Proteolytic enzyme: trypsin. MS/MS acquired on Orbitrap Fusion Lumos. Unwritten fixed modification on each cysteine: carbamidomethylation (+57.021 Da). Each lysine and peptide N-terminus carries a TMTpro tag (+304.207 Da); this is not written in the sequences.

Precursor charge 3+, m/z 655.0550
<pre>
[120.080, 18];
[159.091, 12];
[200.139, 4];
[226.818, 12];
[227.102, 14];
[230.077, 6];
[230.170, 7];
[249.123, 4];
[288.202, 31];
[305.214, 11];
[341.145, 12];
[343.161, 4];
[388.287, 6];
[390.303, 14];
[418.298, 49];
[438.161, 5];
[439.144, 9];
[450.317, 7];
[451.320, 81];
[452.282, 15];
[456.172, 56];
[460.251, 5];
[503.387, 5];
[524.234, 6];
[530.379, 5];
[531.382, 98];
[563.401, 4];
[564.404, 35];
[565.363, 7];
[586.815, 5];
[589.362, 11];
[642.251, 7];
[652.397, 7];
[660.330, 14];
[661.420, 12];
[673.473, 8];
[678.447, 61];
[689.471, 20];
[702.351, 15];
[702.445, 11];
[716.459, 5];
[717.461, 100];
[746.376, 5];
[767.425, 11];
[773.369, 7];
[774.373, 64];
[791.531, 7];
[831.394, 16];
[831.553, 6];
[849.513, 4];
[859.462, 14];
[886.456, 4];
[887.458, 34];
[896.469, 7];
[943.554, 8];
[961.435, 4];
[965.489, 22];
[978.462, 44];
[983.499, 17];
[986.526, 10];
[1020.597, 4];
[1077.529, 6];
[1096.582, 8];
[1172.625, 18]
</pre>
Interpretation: IIWPENDINLK, almost certain, 99%
PTMs: only the fixed ones | Elemental formula: C79[13C]14H149N17[15N]4O24 | Theoretical neutral mass: 1962.1435 Da | Precursor mass error: -0.2 ppm | Explained intensity: 55% | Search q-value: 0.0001 | Measured neutral mass: 1962.143 Da | Residues the ladder does not order: P4-E5, N6-D7
Labelled peaks:
159.091 → imm W
227.102 → int(PE)
230.077 → int(ND)
305.214 → intact tag
341.145 → int(PEN)
343.161 → int(NDI)
390.303 → a1
418.298 → b1
451.320 → y1
456.172 → int(PEND)
503.387 → a2
531.382 → b2
564.404 → y2
661.420 → y3-17
678.447 → y3
689.471 → a3
717.461 → b3
791.531 → y4
943.554 → b5
1020.597 → y6
1172.625 → b7